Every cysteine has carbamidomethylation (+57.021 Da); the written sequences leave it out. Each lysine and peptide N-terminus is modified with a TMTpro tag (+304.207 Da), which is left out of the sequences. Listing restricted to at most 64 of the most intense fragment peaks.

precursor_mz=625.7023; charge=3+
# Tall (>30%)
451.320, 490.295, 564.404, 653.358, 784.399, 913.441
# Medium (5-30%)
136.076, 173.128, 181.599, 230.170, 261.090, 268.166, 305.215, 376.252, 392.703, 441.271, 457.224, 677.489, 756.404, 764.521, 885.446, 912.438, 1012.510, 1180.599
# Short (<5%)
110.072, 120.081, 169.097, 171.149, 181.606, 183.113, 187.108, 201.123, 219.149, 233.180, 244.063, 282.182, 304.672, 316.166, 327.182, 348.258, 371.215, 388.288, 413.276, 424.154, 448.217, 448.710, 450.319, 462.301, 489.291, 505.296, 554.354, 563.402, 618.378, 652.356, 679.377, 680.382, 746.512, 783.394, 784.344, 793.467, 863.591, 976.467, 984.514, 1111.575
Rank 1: ANYMEVVSLLK [almost certain, 99%]
Mods: only the fixed ones
Chemical formula: C73[13C]14H145N15[15N]4O23S
Calculated mass: 1874.0833 Da
Protein's organism: Mus musculus
Peptide ends: one end was not made by the enzyme
Residues whose order the peaks leave open: none
Marked peaks: 136.076 imm. Y, 169.097 internal VS-H2O, 173.128 internal SL-CO, 183.113 internal SL-H2O, 187.108 internal VS, 201.123 internal SL, 261.090 internal ME, 305.215 intact tag, 348.258 a1, 376.252 b1, 413.276 internal VSLL, 424.154 internal YME, 451.320 y1, 462.301 a2, 490.295 b2, 564.404 y2, 653.358 b3, 677.489 y3, 746.512 y4-H2O, 756.404 a4, 764.521 y4, 784.399 b4, 863.591 y5, 885.446 a5, 913.441 b5, 984.514 a6, 1012.510 b6, 1111.575 b7, 1180.599 b8-H2O

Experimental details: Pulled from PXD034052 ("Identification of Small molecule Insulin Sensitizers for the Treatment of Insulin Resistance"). The specimen is from Mus musculus. Sample details: multiplex: pooled TMTpro-16plex channels of mixed experimental conditions. Protease for the digest: trypsin. Fragment spectra were generated by HCD and measured on Orbitrap Eclipse.